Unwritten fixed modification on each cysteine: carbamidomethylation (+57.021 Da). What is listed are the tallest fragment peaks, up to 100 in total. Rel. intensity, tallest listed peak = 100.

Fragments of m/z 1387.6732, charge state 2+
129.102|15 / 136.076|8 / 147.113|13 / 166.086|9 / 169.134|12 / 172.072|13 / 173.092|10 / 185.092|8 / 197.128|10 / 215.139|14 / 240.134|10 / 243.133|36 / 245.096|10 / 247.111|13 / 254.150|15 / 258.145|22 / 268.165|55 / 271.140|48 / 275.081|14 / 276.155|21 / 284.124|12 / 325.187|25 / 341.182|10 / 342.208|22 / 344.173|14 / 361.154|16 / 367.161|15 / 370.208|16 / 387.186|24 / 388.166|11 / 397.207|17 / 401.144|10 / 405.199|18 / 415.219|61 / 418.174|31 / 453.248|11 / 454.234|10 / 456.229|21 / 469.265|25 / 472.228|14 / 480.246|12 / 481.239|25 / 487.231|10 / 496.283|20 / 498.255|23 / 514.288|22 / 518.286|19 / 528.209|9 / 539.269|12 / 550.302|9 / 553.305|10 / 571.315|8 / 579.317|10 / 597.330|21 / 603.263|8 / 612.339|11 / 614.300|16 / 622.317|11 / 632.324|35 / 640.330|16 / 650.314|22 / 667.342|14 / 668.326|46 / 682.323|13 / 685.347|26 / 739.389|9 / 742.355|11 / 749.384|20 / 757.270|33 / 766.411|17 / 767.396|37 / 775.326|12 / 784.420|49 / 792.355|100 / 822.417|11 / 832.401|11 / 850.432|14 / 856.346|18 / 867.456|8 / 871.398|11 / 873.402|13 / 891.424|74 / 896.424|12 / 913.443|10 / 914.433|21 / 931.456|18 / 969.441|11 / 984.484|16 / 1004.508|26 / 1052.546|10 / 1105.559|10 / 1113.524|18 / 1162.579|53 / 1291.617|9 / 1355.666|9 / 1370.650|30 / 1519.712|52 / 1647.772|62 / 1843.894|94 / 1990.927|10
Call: ATLEVGNVM(ox)PVGAMPEGTIVCNLEEK
Estimated probability: 0.99
Error: -0.6 ppm; Matched intensity: 69%; Bonds covered: 19 of 25; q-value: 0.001; Protein: Large ribosomal subunit protein uL2 (RpL8, Q95V39); Protein positions: 94-119; Taxon: Spodoptera frugiperda; Neutral mass: 2773.332 Da
Peak assignments: y1-H2O at 129.102, y1 at 147.113, int. PV-CO at 169.134, int. GN at 172.072, b2 at 173.092, int. PV at 197.128, int. TL at 215.139, int. LE at 243.133, int. M(ox)P at 245.096, int. VM(ox) at 247.111, int. PVG at 254.150, y2-H2O at 258.145, b3-H2O at 268.165, int. VGN at 271.140, int. CN at 275.081, y2 at 276.155, int. PEG at 284.124, int. PVGA at 325.187, int. NVM(ox) at 361.154, int. VGNV at 370.208, y3-H2O at 387.186, int. CNL at 388.166, b4-H2O at 397.207, y3 at 405.199, b4 at 415.219, int. GNVM(ox) at 418.174, int. PVGAM at 456.229, int. IVCN at 487.231, int. PEGTI at 498.255, b5 at 514.288, y4 at 518.286, y5 at 632.324, b7-H2O at 667.342, b7-NH3 at 668.326, b7 at 685.347, b8-H2O at 766.411, b8-NH3 at 767.396, y6-NH3 at 775.326, b8 at 784.420, y6 at 792.355, b9-CH4SO at 867.456, y7 at 891.424, b9-H2O at 913.443, b9-NH3 at 914.433, b9 at 931.456, y8 at 1004.508, y9 at 1105.559, y10 at 1162.579, y11 at 1291.617, precursor-CH4SO^2 at 1355.666, y13 at 1519.712, y15 at 1647.772, y17 at 1843.894, y18 at 1990.927

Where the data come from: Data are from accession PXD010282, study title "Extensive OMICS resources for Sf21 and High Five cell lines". Species listed for the study: Spodoptera frugiperda and Trichoplusia ni. Recorded for this sample: strain: Sf21; material: cells; extract: tryptic peptides, high pH reversed-phase prefractionated; method: MaxQuant Andromeda peak list, HCD FTMS. Peptides were produced with trypsin as the protease. Processing: isotope clusters collapsed and converted to charge 1; other peaks left as measured.